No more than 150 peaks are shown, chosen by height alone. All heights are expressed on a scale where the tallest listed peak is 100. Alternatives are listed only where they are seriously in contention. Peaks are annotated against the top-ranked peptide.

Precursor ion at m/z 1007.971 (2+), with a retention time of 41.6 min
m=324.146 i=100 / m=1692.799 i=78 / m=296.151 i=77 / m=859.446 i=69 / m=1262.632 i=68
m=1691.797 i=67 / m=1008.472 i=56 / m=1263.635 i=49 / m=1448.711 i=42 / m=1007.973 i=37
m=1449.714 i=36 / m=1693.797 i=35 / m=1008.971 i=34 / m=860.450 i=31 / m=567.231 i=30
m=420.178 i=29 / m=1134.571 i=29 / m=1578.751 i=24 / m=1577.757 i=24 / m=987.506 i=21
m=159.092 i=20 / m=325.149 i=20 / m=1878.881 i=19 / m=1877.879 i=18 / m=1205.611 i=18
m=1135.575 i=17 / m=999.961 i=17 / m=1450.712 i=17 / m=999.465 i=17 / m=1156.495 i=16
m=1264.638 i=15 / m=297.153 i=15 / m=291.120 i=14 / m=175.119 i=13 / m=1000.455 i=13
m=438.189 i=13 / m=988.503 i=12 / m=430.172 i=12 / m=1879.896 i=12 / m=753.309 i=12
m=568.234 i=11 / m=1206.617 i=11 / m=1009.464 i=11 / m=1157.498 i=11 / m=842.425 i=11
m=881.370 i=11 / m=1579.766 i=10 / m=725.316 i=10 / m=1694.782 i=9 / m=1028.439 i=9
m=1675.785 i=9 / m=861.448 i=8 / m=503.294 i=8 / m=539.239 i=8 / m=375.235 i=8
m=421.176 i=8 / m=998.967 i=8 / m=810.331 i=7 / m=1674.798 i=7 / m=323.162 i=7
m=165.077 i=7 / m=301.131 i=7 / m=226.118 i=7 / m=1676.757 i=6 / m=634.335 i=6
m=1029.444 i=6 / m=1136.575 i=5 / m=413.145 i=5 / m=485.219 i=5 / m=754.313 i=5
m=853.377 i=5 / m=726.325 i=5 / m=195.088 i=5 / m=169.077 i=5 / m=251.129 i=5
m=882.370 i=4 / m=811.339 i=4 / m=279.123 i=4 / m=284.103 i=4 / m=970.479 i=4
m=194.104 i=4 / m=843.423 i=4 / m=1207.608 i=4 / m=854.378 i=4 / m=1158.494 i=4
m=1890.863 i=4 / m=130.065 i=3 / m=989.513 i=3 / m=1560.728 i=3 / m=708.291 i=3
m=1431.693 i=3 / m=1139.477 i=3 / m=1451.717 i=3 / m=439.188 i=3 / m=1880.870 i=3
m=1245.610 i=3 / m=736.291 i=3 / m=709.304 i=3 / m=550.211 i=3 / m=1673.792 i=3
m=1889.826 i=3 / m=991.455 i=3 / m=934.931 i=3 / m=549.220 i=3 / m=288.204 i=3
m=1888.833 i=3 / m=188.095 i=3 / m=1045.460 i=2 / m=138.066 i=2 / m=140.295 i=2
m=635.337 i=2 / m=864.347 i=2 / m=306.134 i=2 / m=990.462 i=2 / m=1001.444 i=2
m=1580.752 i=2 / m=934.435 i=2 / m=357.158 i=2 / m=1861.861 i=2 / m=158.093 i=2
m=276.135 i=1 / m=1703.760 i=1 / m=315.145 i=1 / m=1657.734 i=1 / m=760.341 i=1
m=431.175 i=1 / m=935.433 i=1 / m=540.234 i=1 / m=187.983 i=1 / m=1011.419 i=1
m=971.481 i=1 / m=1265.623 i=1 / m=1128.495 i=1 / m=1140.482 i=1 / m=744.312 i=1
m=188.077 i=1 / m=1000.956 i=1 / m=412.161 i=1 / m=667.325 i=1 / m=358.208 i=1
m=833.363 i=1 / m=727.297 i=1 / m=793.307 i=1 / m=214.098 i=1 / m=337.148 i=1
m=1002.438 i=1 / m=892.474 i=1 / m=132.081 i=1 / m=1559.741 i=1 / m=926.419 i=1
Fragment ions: 324.15 b2 | 1692.80 y14 isotope | 296.15 a2 | 859.45 y7 | 1262.63 y11 | 1691.80 y14 | 1008.47 p++ isotope | 1263.64 y11 isotope | 1448.71 y12 | 1007.97 p++ | 1449.71 y12 isotope | 1693.80 y14 2nd isotope | 1008.97 p++ 2nd isotope | 860.45 y7 isotope | 567.23 b4 | 420.18 b3-H2O | 1134.57 y9 | 1578.75 y13 isotope | 1577.76 y13 | 987.51 y8 | 159.09 imm(W) | 325.15 b2 isotope | 1878.88 y15 isotope | 1877.88 y15 | 1205.61 y10 | 1135.58 y9 isotope | 999.96 p-NH3++ isotope | 1450.71 y12 2nd isotope | 999.47 p-NH3++ | 1156.50 b9 | 1264.64 y11 2nd isotope | 297.15 a2 isotope | 175.12 y1 | 1000.46 p-NH3++ 2nd isotope | 438.19 b3 | 988.50 y8 isotope | 430.17 internal WNE | 1879.90 y15 2nd isotope | 753.31 b5 | 568.23 b4 isotope | 1206.62 y10 isotope | 1009.46 p++ 3rd isotope | 1157.50 b9 isotope | 842.43 y7-NH3 | 881.37 b7 | 1579.77 y13 2nd isotope | 725.32 a5 | 1028.44 b8 | 861.45 y7 2nd isotope | 503.29 y4 | 539.24 a4 | 375.24 y3 | 998.97 p-H2O++ | 810.33 b6 | 301.13 internal WN | 226.12 internal QP | 634.34 y5 | 1029.44 b8 isotope | 1136.58 y9 2nd isotope | 485.22 internal QPQM | 754.31 b5 isotope | 853.38 a7 | 726.33 a5 isotope | 882.37 b7 isotope | 811.34 b6 isotope | 970.48 y8-NH3 | 843.42 y7-NH3 isotope | 854.38 a7 isotope | 1158.49 b9 2nd isotope | 989.51 y8 2nd isotope | 1560.73 y13-NH3 | 1431.69 y12-NH3 | 1139.48 b9-NH3 | 1451.72 y12 3rd isotope | 1245.61 y11-NH3 | 736.29 b5-NH3 | 1673.79 y14-H2O | 549.22 b4-H2O | 288.20 y2 | 635.34 y5 isotope | 864.35 b7-NH3 | 306.13 b2-H2O | 357.16 internal PQM | 158.09 y1-NH3 | 276.14 internal FQ | 315.15 internal WGA | 431.18 internal WNE isotope | 1011.42 b8-NH3 | 971.48 y8-NH3 isotope | 1128.50 a9 | 1140.48 b9-NH3 isotope | 1000.96 p-NH3++ 3rd isotope | 412.16 internal WNE-H2O | 358.21 y3-NH3 | 793.31 b6-NH3 | 1559.74 y13-H2O
Peptide call: HWNEWGAFQPQMQSLR
Match probability: 0.99
Alternative assignments: none
PTMs: none | Formula: C91H127N27O24S | Calculated mass: 2013.9268 Da | Matched intensity: 89% | Backbone bonds with an ion: 14 of 15 | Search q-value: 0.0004 | Protein: Beta-crystallin B1 (CRYBB1, P53674) | Species: Homo sapiens | Observed mass: 2013.927 Da | Residues whose order the peaks leave open: P10-Q11

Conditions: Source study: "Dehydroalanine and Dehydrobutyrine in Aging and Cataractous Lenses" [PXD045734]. Derived from Homo sapiens. Sample conditions: material: lens fiber cells; extract: urea-insoluble fraction. Cleavage enzyme: trypsin. For these measurements the instrument was Q Exactive and fragmentation was done by HCD.